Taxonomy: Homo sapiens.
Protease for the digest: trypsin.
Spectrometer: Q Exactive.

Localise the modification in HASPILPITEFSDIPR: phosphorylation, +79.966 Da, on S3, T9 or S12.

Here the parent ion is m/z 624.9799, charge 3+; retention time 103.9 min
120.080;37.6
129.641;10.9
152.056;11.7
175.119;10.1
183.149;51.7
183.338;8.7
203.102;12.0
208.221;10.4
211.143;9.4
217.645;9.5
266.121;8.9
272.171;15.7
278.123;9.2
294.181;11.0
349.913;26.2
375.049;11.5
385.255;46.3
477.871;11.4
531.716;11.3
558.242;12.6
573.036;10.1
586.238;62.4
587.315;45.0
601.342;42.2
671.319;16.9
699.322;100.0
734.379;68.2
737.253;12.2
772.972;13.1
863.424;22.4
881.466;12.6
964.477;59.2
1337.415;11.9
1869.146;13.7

Site assignment: S3 (HAS[Phospho]PILPITEFSDIPR). Fits S3, not T9: b5+ at 586.238, b6+ at 699.322 and y8+ at 964.477. Fits S3, not S12: b5+ at 586.238, b6+ at 699.322 and y6+ at 734.379.

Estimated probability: 0.99
Fragment matches:
| m/z | ion |
|---|---|
| 699.322 | b6+ |
| 734.379 | y6+ |
| 586.238 | b5+ |
| 964.477 | y8+ |
| 183.149 | internal PI-CO |
| 385.255 | y3+ |
| 587.315 | y5+ |
| 601.342 | b6-H3PO4+ |
| 120.080 | imm(F) |
| 863.424 | y7+ |
| 272.171 | y2+ |
| 558.242 | a5+ |
| 175.119 | y1+ |
| 211.143 | internal PI |
| 278.123 | b3-H3PO4+ |